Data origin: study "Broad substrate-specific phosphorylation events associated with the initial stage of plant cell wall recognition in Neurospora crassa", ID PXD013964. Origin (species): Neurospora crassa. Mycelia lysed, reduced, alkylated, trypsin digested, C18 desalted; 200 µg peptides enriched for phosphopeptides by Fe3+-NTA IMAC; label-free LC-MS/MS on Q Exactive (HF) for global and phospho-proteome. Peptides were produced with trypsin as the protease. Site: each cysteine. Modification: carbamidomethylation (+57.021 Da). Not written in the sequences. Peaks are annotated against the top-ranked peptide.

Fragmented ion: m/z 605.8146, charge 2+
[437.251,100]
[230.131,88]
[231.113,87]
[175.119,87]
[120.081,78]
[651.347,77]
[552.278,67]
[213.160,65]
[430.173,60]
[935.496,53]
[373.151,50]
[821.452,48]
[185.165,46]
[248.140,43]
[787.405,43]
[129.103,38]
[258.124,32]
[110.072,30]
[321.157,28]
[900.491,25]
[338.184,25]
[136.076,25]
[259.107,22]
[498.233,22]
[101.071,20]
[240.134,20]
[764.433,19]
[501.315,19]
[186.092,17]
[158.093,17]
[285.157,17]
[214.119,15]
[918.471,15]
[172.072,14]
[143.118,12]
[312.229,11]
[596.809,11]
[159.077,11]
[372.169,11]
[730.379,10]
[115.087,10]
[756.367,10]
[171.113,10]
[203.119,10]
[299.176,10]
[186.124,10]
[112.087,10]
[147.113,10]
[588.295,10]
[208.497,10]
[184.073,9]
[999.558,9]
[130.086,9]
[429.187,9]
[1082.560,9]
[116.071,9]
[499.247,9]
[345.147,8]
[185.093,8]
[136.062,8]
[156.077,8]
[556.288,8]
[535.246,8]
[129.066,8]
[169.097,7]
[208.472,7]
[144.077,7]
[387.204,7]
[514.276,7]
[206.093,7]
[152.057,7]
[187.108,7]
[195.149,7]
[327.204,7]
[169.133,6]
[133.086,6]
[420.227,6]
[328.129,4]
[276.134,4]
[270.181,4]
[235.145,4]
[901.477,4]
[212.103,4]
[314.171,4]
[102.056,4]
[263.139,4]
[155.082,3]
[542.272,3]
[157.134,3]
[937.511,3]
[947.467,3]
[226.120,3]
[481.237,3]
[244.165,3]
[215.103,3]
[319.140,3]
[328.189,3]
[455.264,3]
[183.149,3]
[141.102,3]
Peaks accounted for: 175.119 -> y1; 338.184 -> y2; 437.251 -> y3; 552.278 -> y4; 651.347 -> y5; 764.433 -> y6; 821.452 -> y7; 935.496 -> y8; 1082.560 -> y9; 276.134 -> b2; 158.093 -> y1-17; 321.157 -> y2-17; 420.227 -> y3-17; 535.246 -> y4-17; 918.471 -> y8-17; 258.124 -> b2-18; 259.107 -> b2-17; 372.169 -> b3-18; 373.151 -> b3-17; 429.187 -> b4-18; 430.173 -> b4-17; 542.272 -> b5-18; 756.367 -> b7-18; 101.071 -> a1; 248.140 -> a2; 596.809 -> p-18^2; 143.118 -> internal GL-28; 144.077 -> internal NG-28; 171.113 -> internal GL; 172.072 -> internal NG; 185.165 -> internal LV-28; 187.108 -> internal VD-28; 213.160 -> internal LV; 215.103 -> internal VD; 235.145 -> internal VY-28; 263.139 -> internal VY; 270.181 -> internal GLV; 285.157 -> internal NGL; 314.171 -> internal VDV; 319.140 -> internal FNG; 328.189 -> internal LVD; 112.087 -> Imm-R-17; 120.081 -> Imm-F; 136.076 -> Imm-Y
Best match: QFNGLVDVYR
Assignment confidence: near certain, 99%
PTMs: none | Elemental formula: C55H83N15O16 | Explained intensity: 62% | Bonds covered: 9 of 9 | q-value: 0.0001 | Neutral mass: 1209.615 Da | Order not fixed by the main ion series: none